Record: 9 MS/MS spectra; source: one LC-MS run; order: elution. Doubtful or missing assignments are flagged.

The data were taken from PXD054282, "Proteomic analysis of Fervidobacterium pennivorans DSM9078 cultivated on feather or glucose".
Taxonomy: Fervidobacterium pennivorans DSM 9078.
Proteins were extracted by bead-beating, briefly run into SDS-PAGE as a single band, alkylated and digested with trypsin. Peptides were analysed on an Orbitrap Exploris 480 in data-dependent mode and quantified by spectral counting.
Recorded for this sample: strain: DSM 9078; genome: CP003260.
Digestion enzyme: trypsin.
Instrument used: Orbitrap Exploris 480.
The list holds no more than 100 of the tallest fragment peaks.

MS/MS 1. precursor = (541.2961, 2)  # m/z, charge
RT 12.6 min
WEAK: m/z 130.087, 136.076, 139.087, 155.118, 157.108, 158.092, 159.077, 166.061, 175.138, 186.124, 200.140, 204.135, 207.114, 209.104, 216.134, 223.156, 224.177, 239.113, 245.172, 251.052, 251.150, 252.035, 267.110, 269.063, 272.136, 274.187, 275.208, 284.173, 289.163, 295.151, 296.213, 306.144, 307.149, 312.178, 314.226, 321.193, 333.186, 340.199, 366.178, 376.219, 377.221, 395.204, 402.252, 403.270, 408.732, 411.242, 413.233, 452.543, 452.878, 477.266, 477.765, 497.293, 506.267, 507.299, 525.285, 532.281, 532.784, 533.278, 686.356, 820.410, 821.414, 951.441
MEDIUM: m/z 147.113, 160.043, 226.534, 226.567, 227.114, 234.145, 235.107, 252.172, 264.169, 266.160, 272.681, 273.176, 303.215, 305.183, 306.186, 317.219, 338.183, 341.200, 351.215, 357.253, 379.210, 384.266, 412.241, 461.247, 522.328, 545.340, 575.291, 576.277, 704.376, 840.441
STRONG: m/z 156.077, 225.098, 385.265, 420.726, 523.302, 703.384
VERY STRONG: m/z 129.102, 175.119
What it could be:
#1 GAIHKNQASR | 0.98
Protein match: Small ribosomal subunit protein bS20 (rpsT, H9UAG1)
Residues: 67-76
Peak identities:
  157.108 y1-H2O
  158.092 y1-NH3
  175.119 y1
  333.186 y3
  351.215 a4
  379.210 b4
  420.726 y7^2+
  461.247 y4
  477.266 y8^2+
  477.765 y8^2+ iso1
  507.299 b5
  532.784 parent-NH3^2+
  575.291 y5
  686.356 y6-NH3
  703.384 y6
  840.441 y7

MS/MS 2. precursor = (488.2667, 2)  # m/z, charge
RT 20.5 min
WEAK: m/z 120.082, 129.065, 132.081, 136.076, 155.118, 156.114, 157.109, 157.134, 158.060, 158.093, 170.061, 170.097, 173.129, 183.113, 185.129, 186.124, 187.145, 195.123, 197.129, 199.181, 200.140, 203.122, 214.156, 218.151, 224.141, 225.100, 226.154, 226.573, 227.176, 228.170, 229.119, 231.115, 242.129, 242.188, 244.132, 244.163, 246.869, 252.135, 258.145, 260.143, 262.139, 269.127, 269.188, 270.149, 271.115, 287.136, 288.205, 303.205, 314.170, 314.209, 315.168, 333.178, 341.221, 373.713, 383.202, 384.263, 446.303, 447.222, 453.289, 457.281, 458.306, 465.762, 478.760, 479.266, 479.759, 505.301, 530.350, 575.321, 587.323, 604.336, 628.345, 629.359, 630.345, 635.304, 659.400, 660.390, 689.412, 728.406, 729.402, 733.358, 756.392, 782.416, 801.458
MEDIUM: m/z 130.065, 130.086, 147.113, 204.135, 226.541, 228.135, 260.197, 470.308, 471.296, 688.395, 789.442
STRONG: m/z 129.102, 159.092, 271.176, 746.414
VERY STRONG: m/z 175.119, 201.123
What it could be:
#1 WTIKNEGK | 0.98
Protein match: DUF4340 domain-containing protein (Ferpe_0548, H9UAZ2)
Residues: 248-255
Peak identities:
  129.102 y1-H2O
  130.086 y1-NH3
  147.113 y1
  159.092 imm(W)
  186.124 y2-H2O
  204.135 y2
  260.143 a2
  315.168 y3-H2O
  333.178 y3
  383.202 b3-H2O
  447.222 y4
  479.266 parent-H2O^2+
  479.759 parent-NH3^2+
  575.321 y5
  688.395 y6
  789.442 y7

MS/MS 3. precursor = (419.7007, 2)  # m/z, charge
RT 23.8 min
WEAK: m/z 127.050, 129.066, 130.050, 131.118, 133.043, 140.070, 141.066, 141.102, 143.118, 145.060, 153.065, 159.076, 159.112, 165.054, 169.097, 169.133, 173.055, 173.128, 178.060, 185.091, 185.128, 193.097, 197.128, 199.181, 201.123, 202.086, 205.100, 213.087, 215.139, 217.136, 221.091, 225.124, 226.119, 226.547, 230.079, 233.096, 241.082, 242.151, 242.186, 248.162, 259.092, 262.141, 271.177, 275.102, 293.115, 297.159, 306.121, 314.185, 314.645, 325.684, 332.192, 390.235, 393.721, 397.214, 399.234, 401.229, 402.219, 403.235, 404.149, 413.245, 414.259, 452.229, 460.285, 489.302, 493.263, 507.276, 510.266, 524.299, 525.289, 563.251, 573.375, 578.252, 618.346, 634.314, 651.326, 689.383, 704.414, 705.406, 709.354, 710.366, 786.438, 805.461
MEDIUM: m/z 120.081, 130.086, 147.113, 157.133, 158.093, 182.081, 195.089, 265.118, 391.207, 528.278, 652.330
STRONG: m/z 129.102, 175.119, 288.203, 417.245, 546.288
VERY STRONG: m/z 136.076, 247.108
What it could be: no peptide assigned

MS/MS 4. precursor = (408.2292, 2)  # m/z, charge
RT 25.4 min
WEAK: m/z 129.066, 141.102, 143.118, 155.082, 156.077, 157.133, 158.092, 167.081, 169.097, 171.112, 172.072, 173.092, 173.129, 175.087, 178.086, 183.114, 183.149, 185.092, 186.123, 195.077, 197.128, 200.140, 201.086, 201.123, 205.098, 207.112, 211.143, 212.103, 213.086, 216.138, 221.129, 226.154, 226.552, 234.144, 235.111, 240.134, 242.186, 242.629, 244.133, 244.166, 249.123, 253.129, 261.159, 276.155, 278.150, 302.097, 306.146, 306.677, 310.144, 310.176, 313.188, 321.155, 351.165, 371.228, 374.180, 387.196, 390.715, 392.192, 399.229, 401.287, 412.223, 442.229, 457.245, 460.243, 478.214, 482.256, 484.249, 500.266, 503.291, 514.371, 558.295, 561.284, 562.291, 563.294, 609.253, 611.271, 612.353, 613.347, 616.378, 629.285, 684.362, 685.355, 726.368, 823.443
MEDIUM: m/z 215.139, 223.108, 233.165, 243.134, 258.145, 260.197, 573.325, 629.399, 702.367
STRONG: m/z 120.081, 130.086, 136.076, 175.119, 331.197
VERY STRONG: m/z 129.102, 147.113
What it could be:
#1 IEIEPSK | 0.95
Protein match: Galactokinase (Ferpe_0844, H9UBR7)
Residues: 39-45
Peak identities:
  129.102 y1-H2O
  130.086 y1-NH3
  147.113 y1
  215.139 a2
  234.144 y2
  243.134 b2
  313.188 y3-H2O
  331.197 y3
  399.229 parent-H2O^2+
  442.229 y4-H2O
  460.243 y4
  573.325 y5
  684.362 y6-H2O
  702.367 y6

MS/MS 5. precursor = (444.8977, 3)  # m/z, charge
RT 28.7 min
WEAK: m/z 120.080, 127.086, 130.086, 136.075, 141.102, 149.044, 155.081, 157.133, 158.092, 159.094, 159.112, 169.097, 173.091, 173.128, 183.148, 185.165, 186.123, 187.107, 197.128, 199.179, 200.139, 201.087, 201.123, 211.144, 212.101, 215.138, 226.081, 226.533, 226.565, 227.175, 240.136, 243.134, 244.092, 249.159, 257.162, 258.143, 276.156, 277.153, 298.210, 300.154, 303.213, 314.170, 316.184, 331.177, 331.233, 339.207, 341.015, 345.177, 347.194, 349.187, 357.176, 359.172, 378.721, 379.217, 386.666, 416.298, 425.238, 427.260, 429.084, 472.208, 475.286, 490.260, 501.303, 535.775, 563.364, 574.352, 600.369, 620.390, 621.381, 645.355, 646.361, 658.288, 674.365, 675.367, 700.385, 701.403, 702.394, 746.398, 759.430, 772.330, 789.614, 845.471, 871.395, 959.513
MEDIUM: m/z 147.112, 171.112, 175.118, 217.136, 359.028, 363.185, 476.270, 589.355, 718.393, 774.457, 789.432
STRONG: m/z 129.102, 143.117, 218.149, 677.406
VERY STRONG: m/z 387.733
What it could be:
#1 MLENVGDVKAEK | 0.90
Protein match: DNA 3'-5' helicase (Ferpe_0950, H9UC17)
Residues: 435-446
Peak identities:
  129.102 y1-H2O
  130.086 y1-NH3
  147.112 y1
  217.136 a2
  258.143 y2-H2O
  276.156 y2
  347.194 y3
  475.286 y4
  535.775 y10-H2O^2+
  574.352 y5
  746.398 y7
  845.471 y8
  959.513 y9
Likely co-fragmented peptide: VAEIISEK, 2+, precursor 444.75. Ions: b2 171.112, b3 300.154, y3 363.185, y4 476.270, y5 589.355, y6 718.393, y7 789.432

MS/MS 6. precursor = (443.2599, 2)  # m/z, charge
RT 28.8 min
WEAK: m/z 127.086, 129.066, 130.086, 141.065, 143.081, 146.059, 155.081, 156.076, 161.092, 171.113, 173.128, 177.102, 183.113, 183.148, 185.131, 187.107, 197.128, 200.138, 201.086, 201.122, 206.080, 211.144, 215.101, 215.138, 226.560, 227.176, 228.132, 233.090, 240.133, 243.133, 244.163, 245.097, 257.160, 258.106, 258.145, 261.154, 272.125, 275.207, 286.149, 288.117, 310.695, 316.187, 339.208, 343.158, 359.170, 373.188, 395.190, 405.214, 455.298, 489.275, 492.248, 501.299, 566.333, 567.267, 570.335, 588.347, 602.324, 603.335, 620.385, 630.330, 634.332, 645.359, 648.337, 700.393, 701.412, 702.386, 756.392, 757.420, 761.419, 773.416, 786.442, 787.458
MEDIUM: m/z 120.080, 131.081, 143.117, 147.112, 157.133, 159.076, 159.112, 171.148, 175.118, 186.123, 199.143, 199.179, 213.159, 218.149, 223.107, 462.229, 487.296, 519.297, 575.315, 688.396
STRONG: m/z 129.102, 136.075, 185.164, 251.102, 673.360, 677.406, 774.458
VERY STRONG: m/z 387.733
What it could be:
#1 VIADAIQR | 0.75
#2 anything else | 0.25
Peak identities:
  175.118 y1
  185.164 a2
  213.159 b2
  286.149 y2-NH3
  487.296 y4
  602.324 y5
  673.360 y6
  786.442 y7

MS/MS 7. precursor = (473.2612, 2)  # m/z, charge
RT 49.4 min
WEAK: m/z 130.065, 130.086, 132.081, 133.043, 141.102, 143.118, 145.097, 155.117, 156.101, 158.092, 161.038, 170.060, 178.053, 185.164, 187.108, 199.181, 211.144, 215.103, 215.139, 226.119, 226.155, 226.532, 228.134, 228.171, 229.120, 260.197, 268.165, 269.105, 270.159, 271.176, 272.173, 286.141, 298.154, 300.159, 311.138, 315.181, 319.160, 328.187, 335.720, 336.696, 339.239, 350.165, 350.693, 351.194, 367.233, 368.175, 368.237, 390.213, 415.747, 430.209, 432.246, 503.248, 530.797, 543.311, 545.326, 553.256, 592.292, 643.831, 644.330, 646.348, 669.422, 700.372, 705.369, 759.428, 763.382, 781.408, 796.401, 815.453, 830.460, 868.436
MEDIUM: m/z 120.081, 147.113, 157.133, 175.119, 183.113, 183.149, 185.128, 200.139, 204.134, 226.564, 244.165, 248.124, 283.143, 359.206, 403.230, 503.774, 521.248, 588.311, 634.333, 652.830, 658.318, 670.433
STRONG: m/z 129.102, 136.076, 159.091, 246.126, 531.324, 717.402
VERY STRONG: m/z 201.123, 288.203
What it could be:
#1 DIWKDIR | 0.95
Protein match: ATPase component of various ABC-type transport systems with duplicated ATPase domain (Ferpe_0405, H9UAK2)
Residues: 83-89
Peak identities:
  158.092 y1-NH3
  159.091 imm(W)
  175.119 y1
  201.123 a2
  229.120 b2
  271.176 y2-NH3
  288.203 y2
  350.693 y5-NH3^2+
  359.206 y5^2+
  403.230 y3
  415.747 y6^2+
  430.209 int WKD
  531.324 y4
  658.318 b5
  700.372 y5-NH3
  717.402 y5
Likely co-fragmented peptide: IADVLIDGK, 2+, precursor 472.27. Ions: y1 147.113, b2 185.128, y2 204.134, y3 319.160, y4 432.246, y5 545.326, y7 759.428, y8 830.460

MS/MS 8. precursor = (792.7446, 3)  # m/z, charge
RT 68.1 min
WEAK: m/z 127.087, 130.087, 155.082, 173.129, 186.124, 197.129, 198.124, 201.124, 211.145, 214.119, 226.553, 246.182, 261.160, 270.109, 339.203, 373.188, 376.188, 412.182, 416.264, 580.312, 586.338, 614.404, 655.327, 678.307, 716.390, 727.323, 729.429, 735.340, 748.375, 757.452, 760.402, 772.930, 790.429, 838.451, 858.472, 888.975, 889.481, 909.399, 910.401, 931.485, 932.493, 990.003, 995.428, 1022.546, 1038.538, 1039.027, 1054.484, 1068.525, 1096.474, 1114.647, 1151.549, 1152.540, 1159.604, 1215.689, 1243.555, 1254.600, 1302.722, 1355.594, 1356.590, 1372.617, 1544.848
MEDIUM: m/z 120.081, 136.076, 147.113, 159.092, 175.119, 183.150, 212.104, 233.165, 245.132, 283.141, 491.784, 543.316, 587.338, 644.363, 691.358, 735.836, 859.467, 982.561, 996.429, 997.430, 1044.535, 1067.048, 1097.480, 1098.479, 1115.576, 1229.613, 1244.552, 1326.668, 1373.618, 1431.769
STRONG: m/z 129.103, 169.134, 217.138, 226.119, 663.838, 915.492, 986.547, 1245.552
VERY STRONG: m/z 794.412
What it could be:
#1 KIAGAGFDVYENEPQLTPGLEK | 0.90
Protein match: Lactate dehydrogenase-like oxidoreductase (Ferpe_0663, H9UB98)
Residues: 258-279
Peak identities:
  120.081 imm(F)
  129.103 y1-H2O
  130.087 y1-NH3
  136.076 imm(Y)
  147.113 y1
  491.784 y9^2+
  543.316 y5
  644.363 y6
  757.452 y7
  760.402 b8
  859.467 b9
  982.561 y9
Likely co-fragmented peptide: LMGPDSTMIESTKPVVSVC[Carbamidomethyl]AVR, 3+, precursor 793.07. Ions: y1 175.119, b2 245.132, y6 691.358, y7 790.429, y9 986.547, y10 1114.647, y11 1215.689, y12 1302.722, y13 1431.769, y14 1544.848

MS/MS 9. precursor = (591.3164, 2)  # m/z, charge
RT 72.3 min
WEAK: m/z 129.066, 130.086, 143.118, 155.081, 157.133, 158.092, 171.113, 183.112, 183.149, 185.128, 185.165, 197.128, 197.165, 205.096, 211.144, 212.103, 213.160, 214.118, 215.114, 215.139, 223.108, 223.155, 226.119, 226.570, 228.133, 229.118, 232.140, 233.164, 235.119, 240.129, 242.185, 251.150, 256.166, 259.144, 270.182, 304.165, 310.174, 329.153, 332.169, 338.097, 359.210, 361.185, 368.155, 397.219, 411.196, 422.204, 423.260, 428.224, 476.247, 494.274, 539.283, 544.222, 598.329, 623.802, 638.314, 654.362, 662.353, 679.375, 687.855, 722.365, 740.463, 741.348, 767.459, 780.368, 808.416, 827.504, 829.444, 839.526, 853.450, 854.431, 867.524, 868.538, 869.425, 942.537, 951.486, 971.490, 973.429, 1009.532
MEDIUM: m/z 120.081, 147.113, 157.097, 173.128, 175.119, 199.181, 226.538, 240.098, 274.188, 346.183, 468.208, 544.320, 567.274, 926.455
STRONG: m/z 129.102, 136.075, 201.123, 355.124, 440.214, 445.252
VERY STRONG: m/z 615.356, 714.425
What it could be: unknown